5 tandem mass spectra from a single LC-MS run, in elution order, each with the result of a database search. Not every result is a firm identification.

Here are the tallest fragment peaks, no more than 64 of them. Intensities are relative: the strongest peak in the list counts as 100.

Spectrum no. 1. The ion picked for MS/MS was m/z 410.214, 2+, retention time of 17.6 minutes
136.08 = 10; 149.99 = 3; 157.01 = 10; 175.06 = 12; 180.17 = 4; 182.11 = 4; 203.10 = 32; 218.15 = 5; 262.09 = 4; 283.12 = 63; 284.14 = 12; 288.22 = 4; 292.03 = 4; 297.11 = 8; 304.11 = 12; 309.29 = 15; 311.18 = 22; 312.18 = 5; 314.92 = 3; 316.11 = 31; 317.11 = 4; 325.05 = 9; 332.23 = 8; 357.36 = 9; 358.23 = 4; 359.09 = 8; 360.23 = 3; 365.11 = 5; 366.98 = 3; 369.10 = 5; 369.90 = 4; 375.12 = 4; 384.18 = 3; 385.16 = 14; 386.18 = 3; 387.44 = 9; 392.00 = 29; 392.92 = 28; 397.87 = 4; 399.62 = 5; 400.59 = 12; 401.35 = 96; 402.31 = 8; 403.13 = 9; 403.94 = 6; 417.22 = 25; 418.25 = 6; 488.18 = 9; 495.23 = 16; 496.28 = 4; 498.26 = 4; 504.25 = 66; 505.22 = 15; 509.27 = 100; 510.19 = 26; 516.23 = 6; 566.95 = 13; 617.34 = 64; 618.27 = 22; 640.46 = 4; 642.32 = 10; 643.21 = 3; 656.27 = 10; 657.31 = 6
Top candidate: SDLSLER
Reliability: good
Next best: none in contention
Modified residues: none | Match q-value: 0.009 | Protein's organism: Homo sapiens
Interpreted peaks: y_1-H2O (157.01), y_1 or a_2 (175.06), b_2 (203.10), a_3 (288.22), y_2 (304.11), y_5(2+) (309.29), b_3 (316.11), a_4 (375.12), b_4-H2O (385.16), b_4-H2O iso1 (386.18), parent-H2O(2+) (401.35), b_4 (403.13), y_3 (417.22), y_3 iso1 (418.25), b_5-H2O (498.26), y_4 (504.25), y_4 iso1 (505.22), b_5 (516.23), y_5 (617.34), y_5 iso1 (618.27)

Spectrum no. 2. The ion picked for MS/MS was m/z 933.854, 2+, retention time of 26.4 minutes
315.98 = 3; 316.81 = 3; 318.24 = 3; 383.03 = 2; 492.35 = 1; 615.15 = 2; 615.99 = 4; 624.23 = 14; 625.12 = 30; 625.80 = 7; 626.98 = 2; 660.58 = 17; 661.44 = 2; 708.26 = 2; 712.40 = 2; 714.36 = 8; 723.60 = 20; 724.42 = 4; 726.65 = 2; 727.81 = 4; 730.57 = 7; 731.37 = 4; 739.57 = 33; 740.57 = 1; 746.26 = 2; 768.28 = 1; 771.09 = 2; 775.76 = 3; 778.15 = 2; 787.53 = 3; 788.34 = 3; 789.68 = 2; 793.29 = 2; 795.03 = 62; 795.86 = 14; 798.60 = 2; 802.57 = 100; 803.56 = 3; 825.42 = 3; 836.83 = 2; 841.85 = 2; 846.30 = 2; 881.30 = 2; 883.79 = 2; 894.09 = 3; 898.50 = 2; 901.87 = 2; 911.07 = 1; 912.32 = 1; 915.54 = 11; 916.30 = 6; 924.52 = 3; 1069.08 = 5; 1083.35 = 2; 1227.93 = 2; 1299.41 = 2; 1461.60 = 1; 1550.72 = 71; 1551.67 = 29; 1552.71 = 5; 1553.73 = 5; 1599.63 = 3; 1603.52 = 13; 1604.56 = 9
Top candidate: no reliable match

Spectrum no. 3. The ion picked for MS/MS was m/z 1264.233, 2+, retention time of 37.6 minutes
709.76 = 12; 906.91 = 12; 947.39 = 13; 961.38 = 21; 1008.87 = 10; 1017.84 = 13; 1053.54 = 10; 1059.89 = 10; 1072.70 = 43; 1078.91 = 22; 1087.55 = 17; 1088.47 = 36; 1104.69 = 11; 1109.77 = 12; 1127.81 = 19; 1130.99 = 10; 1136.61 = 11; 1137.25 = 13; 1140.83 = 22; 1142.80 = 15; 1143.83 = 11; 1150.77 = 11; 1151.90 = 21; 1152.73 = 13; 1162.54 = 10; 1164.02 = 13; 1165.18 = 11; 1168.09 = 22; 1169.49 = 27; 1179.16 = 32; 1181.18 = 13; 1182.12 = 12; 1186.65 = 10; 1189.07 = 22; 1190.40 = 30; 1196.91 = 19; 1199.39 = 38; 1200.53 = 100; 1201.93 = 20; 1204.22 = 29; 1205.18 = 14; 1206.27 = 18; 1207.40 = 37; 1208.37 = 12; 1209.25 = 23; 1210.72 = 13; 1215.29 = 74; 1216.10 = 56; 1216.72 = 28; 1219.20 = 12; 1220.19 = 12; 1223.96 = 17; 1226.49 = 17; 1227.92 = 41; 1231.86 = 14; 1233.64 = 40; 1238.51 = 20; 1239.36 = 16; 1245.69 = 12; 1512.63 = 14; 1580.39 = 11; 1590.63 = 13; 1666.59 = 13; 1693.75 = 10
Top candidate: not identified

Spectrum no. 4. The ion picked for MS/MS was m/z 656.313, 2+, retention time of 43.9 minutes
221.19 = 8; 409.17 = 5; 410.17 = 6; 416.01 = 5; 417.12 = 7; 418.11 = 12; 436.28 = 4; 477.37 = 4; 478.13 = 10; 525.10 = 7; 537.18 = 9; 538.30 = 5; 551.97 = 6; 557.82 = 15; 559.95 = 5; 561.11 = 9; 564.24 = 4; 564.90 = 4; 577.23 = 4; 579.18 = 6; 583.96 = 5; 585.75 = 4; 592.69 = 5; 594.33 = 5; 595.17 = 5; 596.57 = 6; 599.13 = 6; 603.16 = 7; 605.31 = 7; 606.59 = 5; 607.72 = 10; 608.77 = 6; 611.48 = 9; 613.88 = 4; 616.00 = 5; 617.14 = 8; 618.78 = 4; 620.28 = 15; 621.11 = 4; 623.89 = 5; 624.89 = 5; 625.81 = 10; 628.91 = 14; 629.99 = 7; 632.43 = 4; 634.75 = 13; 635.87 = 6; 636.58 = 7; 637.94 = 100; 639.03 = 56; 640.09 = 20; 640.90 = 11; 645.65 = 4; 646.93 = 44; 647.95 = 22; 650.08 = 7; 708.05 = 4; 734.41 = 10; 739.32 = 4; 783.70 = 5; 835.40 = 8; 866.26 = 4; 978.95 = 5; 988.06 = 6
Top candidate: not identified

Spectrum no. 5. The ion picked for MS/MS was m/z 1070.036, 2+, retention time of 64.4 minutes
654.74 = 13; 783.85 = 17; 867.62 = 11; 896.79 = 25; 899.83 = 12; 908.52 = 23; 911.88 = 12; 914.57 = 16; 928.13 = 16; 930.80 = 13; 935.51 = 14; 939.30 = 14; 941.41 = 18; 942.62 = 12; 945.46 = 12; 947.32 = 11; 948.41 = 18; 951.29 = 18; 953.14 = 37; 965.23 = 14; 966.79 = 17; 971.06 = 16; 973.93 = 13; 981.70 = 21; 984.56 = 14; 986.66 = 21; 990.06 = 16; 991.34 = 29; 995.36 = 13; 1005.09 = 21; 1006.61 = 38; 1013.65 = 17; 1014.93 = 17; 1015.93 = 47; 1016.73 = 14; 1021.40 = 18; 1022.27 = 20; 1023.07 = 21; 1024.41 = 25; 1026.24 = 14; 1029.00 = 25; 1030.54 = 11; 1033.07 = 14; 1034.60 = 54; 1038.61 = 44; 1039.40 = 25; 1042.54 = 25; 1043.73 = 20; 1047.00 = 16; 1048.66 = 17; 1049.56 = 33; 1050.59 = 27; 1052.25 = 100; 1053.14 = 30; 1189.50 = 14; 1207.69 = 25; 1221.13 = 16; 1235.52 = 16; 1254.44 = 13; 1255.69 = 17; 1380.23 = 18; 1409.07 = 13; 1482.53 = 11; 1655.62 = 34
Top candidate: GTQVVGSDM(ox)TVTVEFTNPLK
Reliability: speculative
Next best: none in contention
Interpreted peaks: y_9-H2O (1030.54), y_9 (1048.66)

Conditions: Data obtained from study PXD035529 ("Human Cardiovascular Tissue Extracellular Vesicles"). Proteins were digested with trypsin. Setup: Orbitrap Fusion Lumos, CID. The fragment scans are low resolution (about ±0.5 m/z).